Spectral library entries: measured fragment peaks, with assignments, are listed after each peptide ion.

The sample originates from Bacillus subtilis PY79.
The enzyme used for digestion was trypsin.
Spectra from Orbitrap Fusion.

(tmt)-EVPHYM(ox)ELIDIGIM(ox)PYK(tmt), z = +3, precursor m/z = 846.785
110.071 / 13 <immonium H>; 120.081 / 6; 136.076 / 18 <immonium Y>; 143.118 / 3; 175.119 / 6;
176.160 / 5; 178.235 / 3; 188.160 / 4; 201.124 / 2; 230.171 / 35 <whole tag>;
233.129 / 2; 235.119 / 3 <internal PH>; 248.181 / 13; 259.268 / 100; 272.172 / 21;
277.086 / 2 <internal M(ox)E>; 311.107 / 2 <internal YM(ox)>; 331.219 / 3 <a1+>; 359.214 / 15 <b1+>; 376.277 / 33 <y1+>;
430.288 / 6 <a2+>; 440.150 / 3 <internal YM(ox)E>; 458.283 / 32 <b2+>; 473.330 / 3; 531.299 / 6;
539.341 / 11 <y2+>; 547.342 / 4; 555.336 / 10 <b3+>; 587.328 / 3; 587.842 / 3;
616.353 / 7; 634.377 / 3; 636.394 / 48 <y3+>; 662.370 / 4; 664.400 / 24 <a4+>;
692.395 / 70 <b4+>; 701.407 / 3; 715.385 / 6; 719.432 / 24 <y4-CH4SO+>; 737.373 / 2;
783.429 / 3 <y4+>; 827.463 / 15 <a5+>; 832.515 / 3 <y5-CH4SO+>; 855.460 / 32 <b5+>; 889.537 / 15 <y6-CH4SO+>;
938.501 / 21 <b6-CH4SO+>; 953.534 / 3 <y6+>; 1002.494 / 33 <b6+>; 1002.621 / 5 <y7-CH4SO+>; 1039.544 / 7;
1067.542 / 31 <b7-CH4SO+>; 1103.543 / 14 <a7+>; 1117.651 / 7 <y8-CH4SO+>; 1131.540 / 50 <b7+>; 1145.677 / 2;
1152.629 / 5; 1180.632 / 15; 1216.626 / 7 <a8+>; 1231.711 / 3; 1244.622 / 17 <b8+>;
1357.704 / 3 <b9+>; 1408.740 / 15 <b10-CH4SO+>; 1472.735 / 13 <b10+>; 1770.942 / 2
Reliability: confident

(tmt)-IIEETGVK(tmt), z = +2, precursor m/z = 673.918
101.071 / 2; 120.081 / 7; 169.061 / 1; 176.160 / 5; 186.088 / 3;
188.160 / 4; 230.171 / 41 <whole tag>; 231.114 / 2; 248.182 / 2; 259.266 / 100;
297.120 / 2; 315.261 / 12 <a1+>; 343.256 / 17 <b1+>; 345.199 / 3; 376.277 / 18 <y1+>;
415.269 / 1; 415.763 / 6; 428.345 / 2 <a2+>; 456.341 / 8 <b2+>; 475.347 / 5 <y2+>;
517.248 / 7; 532.368 / 7 <y3+>; 557.389 / 2 <a3+>; 585.384 / 9 <b3+>; 587.342 / 1;
587.431 / 2; 633.417 / 9 <y4+>; 686.433 / 3 <a4+>; 714.427 / 8 <b4+>; 745.397 / 5;
762.460 / 7 <y5+>; 815.477 / 5 <b5+>; 829.520 / 2; 830.521 / 6; 846.461 / 2;
854.487 / 2 <b6-H2O+>; 872.498 / 10 <b6+>; 891.503 / 10 <y6+>; 929.601 / 2; 943.571 / 3 <a7+>;
957.594 / 5; 971.566 / 5 <b7+>; 974.620 / 1; 989.579 / 2; 1004.588 / 15 <y7+>;
1057.655 / 4; 1085.649 / 8; 1117.671 / 5; 1144.680 / 4; 1154.659 / 4;
1155.646 / 1; 1170.697 / 2; 1171.688 / 5; 1172.684 / 10; 1188.703 / 33;
1215.736 / 3; 1225.698 / 2; 1243.693 / 7; 1283.721 / 2; 1300.749 / 8;
1317.763 / 5; 1400.796 / 3; 1428.803 / 5; 1556.859 / 1
Reliability: confident